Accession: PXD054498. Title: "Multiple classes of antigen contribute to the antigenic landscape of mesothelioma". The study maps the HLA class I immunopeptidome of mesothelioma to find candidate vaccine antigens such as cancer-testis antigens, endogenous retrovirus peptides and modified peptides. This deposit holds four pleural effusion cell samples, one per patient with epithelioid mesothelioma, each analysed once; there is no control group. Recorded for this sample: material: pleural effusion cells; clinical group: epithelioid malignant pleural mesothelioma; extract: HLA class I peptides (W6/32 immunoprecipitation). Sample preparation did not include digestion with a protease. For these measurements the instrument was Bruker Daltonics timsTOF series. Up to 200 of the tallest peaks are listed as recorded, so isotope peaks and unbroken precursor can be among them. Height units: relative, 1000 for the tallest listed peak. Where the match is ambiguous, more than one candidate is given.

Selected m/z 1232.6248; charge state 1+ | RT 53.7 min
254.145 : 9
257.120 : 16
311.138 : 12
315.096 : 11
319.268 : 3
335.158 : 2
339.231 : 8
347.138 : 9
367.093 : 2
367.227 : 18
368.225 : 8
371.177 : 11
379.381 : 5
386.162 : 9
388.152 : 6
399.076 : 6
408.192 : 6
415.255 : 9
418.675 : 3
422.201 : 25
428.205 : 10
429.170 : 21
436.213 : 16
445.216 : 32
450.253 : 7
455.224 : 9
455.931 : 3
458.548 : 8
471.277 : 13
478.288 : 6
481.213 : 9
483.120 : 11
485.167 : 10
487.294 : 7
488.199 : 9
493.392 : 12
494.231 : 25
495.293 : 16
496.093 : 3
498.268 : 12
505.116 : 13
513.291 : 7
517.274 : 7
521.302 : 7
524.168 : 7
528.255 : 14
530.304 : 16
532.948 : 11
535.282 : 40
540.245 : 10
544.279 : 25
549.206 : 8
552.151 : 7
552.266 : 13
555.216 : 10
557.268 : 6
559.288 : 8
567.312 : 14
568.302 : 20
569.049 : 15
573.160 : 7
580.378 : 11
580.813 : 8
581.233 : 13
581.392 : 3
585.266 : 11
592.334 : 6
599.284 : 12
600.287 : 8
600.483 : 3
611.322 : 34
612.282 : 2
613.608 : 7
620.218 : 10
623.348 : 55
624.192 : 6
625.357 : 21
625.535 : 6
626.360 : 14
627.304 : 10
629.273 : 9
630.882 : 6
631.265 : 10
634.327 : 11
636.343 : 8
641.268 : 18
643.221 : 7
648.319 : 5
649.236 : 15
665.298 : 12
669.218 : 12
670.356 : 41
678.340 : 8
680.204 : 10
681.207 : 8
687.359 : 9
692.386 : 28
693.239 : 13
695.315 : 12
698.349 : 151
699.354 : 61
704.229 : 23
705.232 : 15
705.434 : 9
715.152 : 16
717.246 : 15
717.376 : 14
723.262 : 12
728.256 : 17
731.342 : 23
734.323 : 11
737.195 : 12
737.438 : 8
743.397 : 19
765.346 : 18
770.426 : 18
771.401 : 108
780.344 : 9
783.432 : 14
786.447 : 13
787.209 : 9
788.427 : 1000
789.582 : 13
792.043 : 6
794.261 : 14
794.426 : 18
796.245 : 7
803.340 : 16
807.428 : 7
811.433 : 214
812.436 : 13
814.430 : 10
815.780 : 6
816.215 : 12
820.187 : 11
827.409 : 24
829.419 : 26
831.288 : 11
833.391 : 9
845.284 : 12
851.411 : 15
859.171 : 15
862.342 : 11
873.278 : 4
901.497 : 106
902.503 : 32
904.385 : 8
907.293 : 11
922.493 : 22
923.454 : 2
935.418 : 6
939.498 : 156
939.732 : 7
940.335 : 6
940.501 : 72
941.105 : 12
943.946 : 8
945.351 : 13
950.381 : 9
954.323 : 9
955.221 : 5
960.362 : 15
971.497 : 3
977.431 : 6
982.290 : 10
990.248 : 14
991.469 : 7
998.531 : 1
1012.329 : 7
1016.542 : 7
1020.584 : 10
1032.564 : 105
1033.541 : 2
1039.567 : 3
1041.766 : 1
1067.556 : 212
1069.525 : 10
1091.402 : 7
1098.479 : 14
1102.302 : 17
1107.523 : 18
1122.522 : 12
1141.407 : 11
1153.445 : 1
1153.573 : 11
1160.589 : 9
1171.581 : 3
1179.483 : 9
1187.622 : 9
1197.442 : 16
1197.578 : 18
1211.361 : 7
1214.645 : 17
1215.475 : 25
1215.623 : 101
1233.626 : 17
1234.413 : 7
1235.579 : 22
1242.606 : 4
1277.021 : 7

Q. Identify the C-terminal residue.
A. Phenylalanine, i.e. F.

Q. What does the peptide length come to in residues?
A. It contains 11 residues.

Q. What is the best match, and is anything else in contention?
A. AEMLPGVLQQF
Confidence: very strong, 99%

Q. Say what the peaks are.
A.
| m/z | ion |
|---|---|
| 788.427 | y7 |
| 811.433 | b8 |
| 1067.556 | b10 |
| 939.498 | b9 |
| 698.349 | b7 |
| 771.401 | y7-NH3 |
| 901.497 | y8 |
| 1032.564 | y9 |
| 1215.623 | prec-NH3 |
| 940.501 | b9 13C |
| 699.354 | b7 13C |
| 623.348 | int PGVLQQ |
| 670.356 | a7 |
| 535.282 | y4 |
| 445.216 | b4 |
| 902.503 | y8 13C |
| 422.201 | y3 |
| 922.493 | b9-NH3 |
| 367.227 | int LPGV |
| 1214.645 | prec-H2O |
| 495.293 | int PGVLQ |
| 257.120 | int QQ |
| 783.432 | a8 |
| 812.436 | b8 13C |
| 599.284 | b6 |
| 254.145 | int PGV |
| 368.225 | int LPGV 13C |
| 600.287 | b6 13C |
| 517.274 | y4-H2O |
| 1039.567 | a10 |

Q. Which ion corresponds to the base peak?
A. The signal at m/z 788.427 is annotated y7: the last 7 residues (PGVLQQF), charge 1+.

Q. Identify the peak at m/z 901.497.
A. m/z 901.497 is assigned as y8, that is, the last 8 residues (LPGVLQQF), charge 1+.

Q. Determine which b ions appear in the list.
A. b4, b6, b7, b8, b9 and b10.

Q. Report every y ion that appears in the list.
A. y3, y4, y7, y8 and y9.